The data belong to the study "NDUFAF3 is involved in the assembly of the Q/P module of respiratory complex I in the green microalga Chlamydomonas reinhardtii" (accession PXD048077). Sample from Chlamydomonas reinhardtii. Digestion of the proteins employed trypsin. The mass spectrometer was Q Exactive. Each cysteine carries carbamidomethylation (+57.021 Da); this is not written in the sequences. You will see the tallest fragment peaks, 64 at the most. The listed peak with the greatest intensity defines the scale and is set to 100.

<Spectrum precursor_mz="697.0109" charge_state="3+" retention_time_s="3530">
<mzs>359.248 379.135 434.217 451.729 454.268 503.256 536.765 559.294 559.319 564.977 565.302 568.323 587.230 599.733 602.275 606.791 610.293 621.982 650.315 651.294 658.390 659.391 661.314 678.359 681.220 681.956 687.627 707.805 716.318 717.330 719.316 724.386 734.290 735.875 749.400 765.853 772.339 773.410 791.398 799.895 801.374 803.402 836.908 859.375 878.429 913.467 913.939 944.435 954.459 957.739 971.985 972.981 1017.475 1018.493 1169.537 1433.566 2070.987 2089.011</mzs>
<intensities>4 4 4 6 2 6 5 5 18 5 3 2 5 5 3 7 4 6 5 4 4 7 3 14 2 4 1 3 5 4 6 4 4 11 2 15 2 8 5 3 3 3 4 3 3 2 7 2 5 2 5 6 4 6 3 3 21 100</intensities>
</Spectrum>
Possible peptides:
1) FDDLQDPLKDEDVAEALR (prob. 99%)
Modifications: none; Formula: C90H141N23O34; Monoisotopic mass: 2088.0011 Da; Intensity explained: 55%; Cleavages seen: 10 of 17; Source protein: Cytochrome b-c1 complex subunit 7 (CHLRE_06g262700v5, A8HX89); Protein positions: 35-52; Order taken from the database: F1-L4, P7-L8, E15-R18
Interpreted peaks: 451.729 y_8++, 454.268 int(DPLK), 536.765 b_9++, 559.319 y_5, 658.390 y_6, 678.359 y_12++, 707.805 b_12-NH3++, 716.318 b_12++, 734.290 b_6, 735.875 y_13++, 765.853 b_13++, 773.410 y_7, 791.398 y_14-NH3++, 799.895 y_14++, 801.374 b_14++, 944.435 b_8, 1017.475 y_9, 1169.537 b_10-H2O, 2089.011 precursor